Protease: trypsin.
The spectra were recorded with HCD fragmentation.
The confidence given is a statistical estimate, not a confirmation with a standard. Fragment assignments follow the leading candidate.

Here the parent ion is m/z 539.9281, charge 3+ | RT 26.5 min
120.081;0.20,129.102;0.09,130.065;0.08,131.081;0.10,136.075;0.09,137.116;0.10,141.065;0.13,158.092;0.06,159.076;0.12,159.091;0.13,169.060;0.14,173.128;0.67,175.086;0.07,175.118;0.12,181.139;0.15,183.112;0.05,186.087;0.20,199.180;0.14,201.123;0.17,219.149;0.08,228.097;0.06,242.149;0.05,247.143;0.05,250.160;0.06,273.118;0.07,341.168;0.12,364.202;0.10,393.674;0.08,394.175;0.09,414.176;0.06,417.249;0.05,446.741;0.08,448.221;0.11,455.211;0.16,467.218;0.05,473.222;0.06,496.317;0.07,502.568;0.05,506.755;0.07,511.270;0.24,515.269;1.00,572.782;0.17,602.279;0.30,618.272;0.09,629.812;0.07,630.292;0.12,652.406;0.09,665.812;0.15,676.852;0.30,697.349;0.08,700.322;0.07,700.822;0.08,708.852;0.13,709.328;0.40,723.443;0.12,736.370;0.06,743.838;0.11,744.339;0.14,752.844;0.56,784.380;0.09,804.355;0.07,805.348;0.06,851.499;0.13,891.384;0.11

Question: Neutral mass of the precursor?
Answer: It comes to 1616.762 Da, via (m/z − 1.00728) × 3.

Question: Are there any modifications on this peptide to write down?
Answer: None.

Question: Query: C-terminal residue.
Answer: Arginine, symbol R.

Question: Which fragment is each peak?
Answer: 175.118 is y(1), 736.370 is y(7), 446.741 is y(8)^2, 515.269 is y(9)^2, 572.782 is y(10)^2, 630.292 is y(11)^2, 665.812 is y(12)^2, 709.328 is y(13)^2, 473.222 is y(13)^3, 752.844 is y(14)^2, 201.123 is b(2), 158.092 is y(1)-NH3, 506.755 is y(9)-NH3^2, 700.322 is y(13)-H2O^2, 700.822 is y(13)-NH3^2, 743.838 is y(14)-H2O^2, 183.112 is b(2)-H2O, 173.128 is a(2), 131.081 is internal SA-CO, 141.065 is internal SA-H2O, 159.076 is internal SA, 120.081 is immonium F, 744.339 is y(14)-H2O^2 13C

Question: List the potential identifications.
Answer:
  LSSADDHRVNSGFGR, confident